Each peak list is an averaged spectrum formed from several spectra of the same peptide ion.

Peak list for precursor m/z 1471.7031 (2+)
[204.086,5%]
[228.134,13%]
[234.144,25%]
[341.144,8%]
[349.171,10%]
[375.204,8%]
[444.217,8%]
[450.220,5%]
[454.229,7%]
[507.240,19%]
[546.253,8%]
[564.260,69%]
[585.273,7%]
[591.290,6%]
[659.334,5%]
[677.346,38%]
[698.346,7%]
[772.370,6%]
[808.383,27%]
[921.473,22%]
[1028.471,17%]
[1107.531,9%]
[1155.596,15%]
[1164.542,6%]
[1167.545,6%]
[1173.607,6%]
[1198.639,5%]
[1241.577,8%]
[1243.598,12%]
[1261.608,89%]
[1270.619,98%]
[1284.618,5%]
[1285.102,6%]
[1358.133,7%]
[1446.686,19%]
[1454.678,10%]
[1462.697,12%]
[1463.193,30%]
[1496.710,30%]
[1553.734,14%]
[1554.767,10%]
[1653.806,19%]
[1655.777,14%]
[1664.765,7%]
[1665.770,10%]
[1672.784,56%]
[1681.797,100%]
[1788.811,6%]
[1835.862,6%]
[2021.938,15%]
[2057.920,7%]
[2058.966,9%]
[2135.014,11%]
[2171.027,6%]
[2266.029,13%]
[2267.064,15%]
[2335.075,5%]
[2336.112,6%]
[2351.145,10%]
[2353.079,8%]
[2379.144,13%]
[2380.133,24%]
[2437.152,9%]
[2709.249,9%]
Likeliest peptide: NIFSFYLNRDPEGQPGGELMLGGTDSK (almost certain, 99%)
PTMs: none
Cleavages seen: 19 of 26
Assigned peaks: 228.134 [b2]; 234.144 [y2]; 341.144 [internal-PGGE]; 349.171 [y3]; 375.204 [b3]; 444.217 [b4-H2O]; 450.220 [y4]; 454.229 [internal-PGGEL]; 507.240 [y5]; 546.253 [y6-H2O]; 564.260 [y6]; 585.273 [internal-PGGELM]; 591.290 [b5-H2O]; 659.334 [y7-H2O]; 677.346 [y7]; 772.370 [b6]; 808.383 [y8]; 921.473 [y9]; 1107.531 [y11]; 1155.596 [b9]; 1164.542 [y12]; 1167.545 [y22^2+]; 1243.598 [y13-H2O]; 1261.608 [y13]; 1270.619 [b10]; 1284.618 [y24^2+]; 1285.102 [y24^2+ isotope]; 1358.133 [y25^2+]; 1446.686 [y15]; 1462.697 [precursor-H2O^2+]; 1463.193 [precursor-NH3^2+]; 1496.710 [b12]; 1553.734 [b13]; 1653.806 [a14]; 1655.777 [y17-NH3]; 1664.765 [b14-NH3]; 1665.770 [b14-NH3 isotope]; 1672.784 [y17]; 1681.797 [b14]; 1835.862 [b16]; 2021.938 [b18]; 2135.014 [b19]; 2171.027 [y21]; 2266.029 [b20]; 2267.064 [b20 isotope]; 2351.145 [a21]; 2379.144 [b21]; 2380.133 [b21 isotope]; 2709.249 [b25]

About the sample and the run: The sample originates from Mus musculus. Peptides were fragmented with HCD.